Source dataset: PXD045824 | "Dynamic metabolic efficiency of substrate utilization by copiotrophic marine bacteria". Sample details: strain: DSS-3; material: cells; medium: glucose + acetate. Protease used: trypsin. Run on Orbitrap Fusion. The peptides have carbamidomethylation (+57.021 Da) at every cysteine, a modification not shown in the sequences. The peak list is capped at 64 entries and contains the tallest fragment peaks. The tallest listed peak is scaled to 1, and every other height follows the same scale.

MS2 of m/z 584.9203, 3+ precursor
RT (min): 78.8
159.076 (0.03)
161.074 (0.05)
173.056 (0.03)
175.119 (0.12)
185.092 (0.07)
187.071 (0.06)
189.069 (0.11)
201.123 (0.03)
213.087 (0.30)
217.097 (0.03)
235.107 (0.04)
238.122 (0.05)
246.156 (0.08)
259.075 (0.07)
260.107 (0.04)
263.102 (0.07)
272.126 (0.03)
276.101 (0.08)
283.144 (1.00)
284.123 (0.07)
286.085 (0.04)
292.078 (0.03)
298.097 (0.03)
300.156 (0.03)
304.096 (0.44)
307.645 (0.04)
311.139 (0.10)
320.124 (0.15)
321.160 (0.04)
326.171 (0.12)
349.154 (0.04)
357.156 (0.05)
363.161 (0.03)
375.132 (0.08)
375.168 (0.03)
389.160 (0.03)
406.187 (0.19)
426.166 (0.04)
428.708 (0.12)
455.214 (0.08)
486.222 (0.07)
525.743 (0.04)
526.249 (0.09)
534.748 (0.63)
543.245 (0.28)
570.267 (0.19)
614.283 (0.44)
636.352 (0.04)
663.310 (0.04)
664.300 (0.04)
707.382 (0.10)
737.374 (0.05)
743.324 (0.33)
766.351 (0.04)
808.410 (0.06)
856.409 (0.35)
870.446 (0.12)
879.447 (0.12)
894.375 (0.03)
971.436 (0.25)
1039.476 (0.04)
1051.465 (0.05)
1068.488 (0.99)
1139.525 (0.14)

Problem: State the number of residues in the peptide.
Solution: Number of residues: 15.

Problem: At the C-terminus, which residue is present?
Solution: The residue is arginine (R).

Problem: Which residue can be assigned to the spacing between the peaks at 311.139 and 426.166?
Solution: gap=115.027; residue=aspartate (D); residue mass=115.027

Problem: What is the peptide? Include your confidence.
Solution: YFDGMAPDLEAHCAR [confident, 99%]

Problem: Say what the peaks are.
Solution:
y1 +R 175.12
y2 +A 246.16
y3 +C 406.19
y4 +H 543.25
y4++ 272.13
y5 +A 614.28
y5++ 307.65
y6 +E 743.32
y7 +L 856.41
y7++ 428.71
y8 +D 971.44
y8++ 486.22
y9 +P 1068.49
y9++ 534.75
y10 +A 1139.53
y10++ 570.27
y12++ +GM 664.30
b2 +YF 311.14
b3 +D 426.17
y3-NH3 389.16
y6-H2O++ 363.16
y9-NH3 1051.47
y9-H2O++ 525.74
a2 283.14
internal GM-CO 161.07
internal DG 173.06
internal PD-CO 185.09
internal GM 189.07
internal PD 213.09
internal FD-CO 235.11
internal GMA 260.11
internal FD 263.10
internal APD 284.12
internal HC 298.10
internal DGM 304.10
internal FDG 320.12
internal PDL 326.17
internal GMAP 357.16
internal DGMA 375.13
internal PDLE 455.21
internal PDLEA 526.25
internal PDLEAH 663.31